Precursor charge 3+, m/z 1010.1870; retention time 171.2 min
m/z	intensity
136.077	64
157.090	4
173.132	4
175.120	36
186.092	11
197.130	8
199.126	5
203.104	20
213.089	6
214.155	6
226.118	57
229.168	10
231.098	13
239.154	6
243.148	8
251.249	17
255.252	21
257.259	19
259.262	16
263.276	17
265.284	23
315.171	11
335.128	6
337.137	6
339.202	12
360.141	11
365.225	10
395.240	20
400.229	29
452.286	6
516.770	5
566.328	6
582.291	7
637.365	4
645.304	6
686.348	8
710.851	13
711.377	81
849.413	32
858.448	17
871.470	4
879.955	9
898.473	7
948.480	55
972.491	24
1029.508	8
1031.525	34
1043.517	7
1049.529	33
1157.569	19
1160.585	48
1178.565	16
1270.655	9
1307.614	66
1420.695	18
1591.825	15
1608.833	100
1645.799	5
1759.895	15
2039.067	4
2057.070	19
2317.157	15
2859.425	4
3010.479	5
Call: [TMTpro]-MYSYVTEELPQLINANFPVDPQR
Probability correct: 0.99
Precursor error: +1.8 ppm
Matched intensity: 69%
Backbone bonds with an ion: 16 of 22
Measured neutral mass: 3027.539 Da
Stretches of unproven order: M1-S3, P10-Q11, P18-D20, P21-Q22
Interpreted peaks: 136.077 = Imm-Y, 175.120 = y1, 197.130 = int(PV), 203.104 = int(TE-CO), 226.118 = int(PQ), 231.098 = int(TE), 339.202 = int(LPQ), 360.141 = int(TEE), 400.229 = y3, 452.286 = int(LPQL), 566.328 = int(PQLIN), 637.365 = int(PQLINA), 686.348 = b3, 711.377 = y6, 849.413 = b4, 858.448 = y7, 948.480 = b5, 972.491 = y8, 1031.525 = b6-H2O, 1043.517 = y9, 1049.529 = b6, 1157.569 = y10, 1178.565 = b7, 1270.655 = y11, 1307.614 = b8, 1420.695 = b9, 1591.825 = y14-NH3, 1608.833 = y14, 1645.799 = b11, 2039.067 = b15-H2O, 2057.070 = b15

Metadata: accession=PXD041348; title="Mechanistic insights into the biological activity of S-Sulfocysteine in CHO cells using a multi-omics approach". The sample analysed here came from Cricetulus griseus. The sample: run type: fraction series; strain: CHO-K1 GS; material: cells; extract: tryptic peptides, high pH reversed-phase fraction; fraction: fraction 3. Proteins were subjected to digestion with trypsin. Run on timsTOF Pro.